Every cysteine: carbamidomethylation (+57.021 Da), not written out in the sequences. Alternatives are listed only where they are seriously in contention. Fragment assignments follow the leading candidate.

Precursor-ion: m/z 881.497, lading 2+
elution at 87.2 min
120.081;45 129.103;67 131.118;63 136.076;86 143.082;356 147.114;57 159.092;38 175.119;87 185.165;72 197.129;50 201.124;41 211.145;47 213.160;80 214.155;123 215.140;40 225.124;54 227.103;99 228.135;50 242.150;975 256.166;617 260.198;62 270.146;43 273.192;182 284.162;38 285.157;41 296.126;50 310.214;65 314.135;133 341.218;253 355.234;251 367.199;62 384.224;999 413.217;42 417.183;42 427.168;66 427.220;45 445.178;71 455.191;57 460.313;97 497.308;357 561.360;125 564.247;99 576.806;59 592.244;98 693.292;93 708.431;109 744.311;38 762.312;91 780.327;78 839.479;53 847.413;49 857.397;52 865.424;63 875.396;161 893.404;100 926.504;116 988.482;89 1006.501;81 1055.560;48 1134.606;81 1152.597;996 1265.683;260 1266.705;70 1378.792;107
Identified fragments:
m/z 147.114: y1
m/z 260.198: y2
m/z 460.313: y4
m/z 561.360: y5
m/z 708.431: y6
m/z 839.479: y7
m/z 926.504: y8
m/z 1152.597: y10
m/z 576.806: y10^2
m/z 1265.683: y11
m/z 143.082: b1
m/z 256.166: b2
m/z 384.224: b3
m/z 497.308: b4
m/z 129.103: y1-18
m/z 367.199: b3-17
m/z 201.124: internal-SL
m/z 211.145: internal-IP
m/z 214.155: internal-LQ-28
m/z 227.103: internal-PE
m/z 242.150: internal-LQ
m/z 296.126: internal-PES-18
m/z 314.135: internal-PES
m/z 355.234: internal-LQI
m/z 427.220: internal-IPES
m/z 445.178: internal-PESM
m/z 592.244: internal-PESMF
m/z 693.292: internal-PESMFT
m/z 120.081: Imm-F
Shortlist: {"(+43.01)-VLQIIPESMFTSLLK": "99%"}
Modified residues: carbamylation on the N-terminus
Molecular formula: C81H136N18O23S
Intensity explained: 71%
Source protein: WASH complex subunit 5 (WASHC5, Q12768)
Position in protein: 626-640
Protein's organism: Homo sapiens
Observed mass: 1760.979 Da
Residues whose order the peaks leave open: P6-E7, S12-L13

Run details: Species sampled: Homo sapiens. Conditions of this sample: clinical group: histologically normal; time: adult; material: monocytes; extract: basic reversed-phase peptide fractionation; method: basic reversed-phase fractionation, LTQ Orbitrap Elite; fraction: 06. The protease here was trypsin. Dissociation method: HCD.